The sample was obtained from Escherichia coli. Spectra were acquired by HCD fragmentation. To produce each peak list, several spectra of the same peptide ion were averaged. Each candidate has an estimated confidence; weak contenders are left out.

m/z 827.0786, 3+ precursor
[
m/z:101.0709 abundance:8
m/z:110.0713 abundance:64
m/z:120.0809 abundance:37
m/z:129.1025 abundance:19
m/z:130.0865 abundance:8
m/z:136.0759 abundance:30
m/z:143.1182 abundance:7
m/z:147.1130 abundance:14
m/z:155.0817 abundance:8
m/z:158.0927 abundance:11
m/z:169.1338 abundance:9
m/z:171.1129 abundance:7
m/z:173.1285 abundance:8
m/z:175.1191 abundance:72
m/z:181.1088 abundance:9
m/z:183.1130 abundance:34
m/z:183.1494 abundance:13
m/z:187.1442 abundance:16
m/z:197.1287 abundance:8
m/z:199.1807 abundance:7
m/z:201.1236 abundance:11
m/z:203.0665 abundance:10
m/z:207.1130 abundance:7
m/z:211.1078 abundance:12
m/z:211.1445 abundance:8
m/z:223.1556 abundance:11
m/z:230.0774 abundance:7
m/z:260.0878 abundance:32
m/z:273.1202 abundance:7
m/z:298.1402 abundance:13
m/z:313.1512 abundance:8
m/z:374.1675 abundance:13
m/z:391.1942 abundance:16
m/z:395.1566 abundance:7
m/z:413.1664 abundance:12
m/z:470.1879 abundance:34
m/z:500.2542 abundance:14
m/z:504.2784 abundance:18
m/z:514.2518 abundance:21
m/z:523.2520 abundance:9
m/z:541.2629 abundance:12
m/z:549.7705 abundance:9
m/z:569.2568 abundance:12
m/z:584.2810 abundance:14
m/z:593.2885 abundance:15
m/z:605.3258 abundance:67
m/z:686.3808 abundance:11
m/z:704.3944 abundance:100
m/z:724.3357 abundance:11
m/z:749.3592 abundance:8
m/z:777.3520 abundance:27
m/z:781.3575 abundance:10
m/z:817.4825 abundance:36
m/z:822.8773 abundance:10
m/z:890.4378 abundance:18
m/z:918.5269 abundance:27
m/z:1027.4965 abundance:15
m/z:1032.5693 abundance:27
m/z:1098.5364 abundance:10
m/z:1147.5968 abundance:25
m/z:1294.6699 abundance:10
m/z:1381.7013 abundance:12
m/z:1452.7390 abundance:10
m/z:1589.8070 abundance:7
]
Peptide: Q[Gln->pyro-Glu]VSDGVAHIHASFN[Deamidated]NTIVTITDR (prob. 0.98)
Modified residues: cyclisation to pyroglutamate on Q1 and deamidation on N14; Formula: C107H167N31O37; Theoretical neutral mass: 2478.2139 Da; Explained intensity: 82%; Protein: Small ribosomal subunit protein uS11 (rpsK, P0A7R9); Protein positions: 15-37; Taxon: Escherichia coli
Peak identities: immonium H at 110.0713, immonium F at 120.0809, VA-CO internal at 143.1182, y(1)-NH3 at 158.0927, VA internal at 171.1129, VT-CO internal at 173.1285, y(1) at 175.1191, a(2) at 183.1130, VT internal at 201.1236, SD internal at 203.0665, b(2) at 211.1078, N[Deamidated]N internal at 230.0774, SDG internal at 260.0878, y(2)-NH3 at 273.1202, b(3) at 298.1402, y(3)-NH3 at 374.1675, y(3) at 391.1942, b(4)-H2O at 395.1566, b(4) at 413.1664, b(5) at 470.1879, y(4) at 504.2784, b(10)++ at 514.2518, b(11)-NH3++ at 541.2629, b(11)++ at 549.7705, b(6) at 569.2568, b(12)-H2O++ at 584.2810, b(12)++ at 593.2885, y(5) at 605.3258, y(6)-H2O at 686.3808, y(6) at 704.3944, b(14)++ at 724.3357, a(8) at 749.3592, b(8) at 777.3520, b(15)++ at 781.3575, y(7) at 817.4825, b(16)-H2O++ at 822.8773, b(9) at 890.4378, y(8) at 918.5269, b(10) at 1027.4965, y(9) at 1032.5693, b(11) at 1098.5364, y(10) at 1147.5968, y(11) at 1294.6699, y(12) at 1381.7013, y(13) at 1452.7390, y(14) at 1589.8070